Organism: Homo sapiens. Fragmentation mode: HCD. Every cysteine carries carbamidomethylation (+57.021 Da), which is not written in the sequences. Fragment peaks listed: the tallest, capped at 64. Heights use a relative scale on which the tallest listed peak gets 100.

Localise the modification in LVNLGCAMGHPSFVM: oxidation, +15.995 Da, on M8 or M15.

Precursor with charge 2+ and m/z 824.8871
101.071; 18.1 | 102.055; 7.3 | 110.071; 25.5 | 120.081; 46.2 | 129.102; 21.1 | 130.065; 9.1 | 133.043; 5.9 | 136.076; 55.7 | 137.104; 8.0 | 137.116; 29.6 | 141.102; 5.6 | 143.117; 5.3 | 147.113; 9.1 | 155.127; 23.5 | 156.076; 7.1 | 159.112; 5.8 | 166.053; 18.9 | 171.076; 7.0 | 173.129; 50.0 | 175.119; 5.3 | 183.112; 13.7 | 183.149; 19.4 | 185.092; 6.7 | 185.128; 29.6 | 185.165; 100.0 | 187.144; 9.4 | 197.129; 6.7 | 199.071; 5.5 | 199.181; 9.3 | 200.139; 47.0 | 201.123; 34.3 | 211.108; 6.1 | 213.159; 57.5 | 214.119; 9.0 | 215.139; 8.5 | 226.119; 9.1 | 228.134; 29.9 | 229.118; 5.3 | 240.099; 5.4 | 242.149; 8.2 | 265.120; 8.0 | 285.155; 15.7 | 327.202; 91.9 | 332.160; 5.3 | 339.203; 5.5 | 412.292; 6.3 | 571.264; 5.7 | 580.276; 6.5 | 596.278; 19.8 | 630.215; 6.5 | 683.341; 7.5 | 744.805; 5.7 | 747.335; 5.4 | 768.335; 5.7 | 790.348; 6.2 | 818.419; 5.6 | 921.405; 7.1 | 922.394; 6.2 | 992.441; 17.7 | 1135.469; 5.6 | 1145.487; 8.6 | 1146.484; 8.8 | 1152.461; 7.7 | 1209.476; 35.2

The answer is M15, corresponding to LVNLGCAMGHPSFVM[Oxidation]. y1 at 166.053, y2 at 265.120 and y5 at 596.278 can be matched with the modification on M15, but not with it on M8.

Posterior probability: 98%
Peak annotations: 166.053 -> y1, 265.120 -> y2, 596.278 -> y5, 790.348 -> y7, 921.405 -> y8, 992.441 -> y9, 1152.461 -> y10, 1209.476 -> y11, 768.335 -> y14^2, 213.159 -> b2, 327.202 -> b3, 102.055 -> y1-CH4SO, 201.123 -> y2-CH4SO, 1145.487 -> y11-CH4SO, 185.165 -> a2, 185.092 -> int. PS, 200.139 -> int. NL-CO, 214.119 -> int. VN, 228.134 -> int. NL, 285.155 -> int. NLG, 332.160 -> int. PSF, 110.071 -> immonium H, 120.081 -> immonium F, 133.043 -> immonium C(cam), 1146.484 -> y11-CH4SO 13C